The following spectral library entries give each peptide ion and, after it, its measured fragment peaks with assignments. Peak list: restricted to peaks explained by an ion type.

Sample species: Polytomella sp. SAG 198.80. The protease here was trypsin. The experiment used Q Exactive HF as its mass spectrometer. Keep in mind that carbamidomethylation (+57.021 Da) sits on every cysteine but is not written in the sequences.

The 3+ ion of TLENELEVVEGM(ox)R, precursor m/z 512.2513
175.119 19 y1
187.144 15 a2
197.128 4 b2-H2O
201.123 15 int EV-CO
215.138 9 b2
229.118 6 int EV
286.139 18 int VEG
315.176 24 y3-CH4SO
326.172 4 b3-H2O
355.124 5 int ENE-H2O
357.176 7 int LEN
373.134 7 int ENE
379.172 26 y3
440.208 10 b4-H2O
444.219 72 y4-CH4SO
458.223 9 b4
508.216 88 y4
543.286 100 y5-CH4SO
569.255 29 b5-H2O
587.263 50 b5
607.286 69 y5
642.357 71 y6-CH4SO
700.346 13 b6
706.354 36 y6
771.391 53 y7-CH4SO
812.375 23 b7-NH3
829.383 16 b7
835.393 26 y7
Match probability: 99%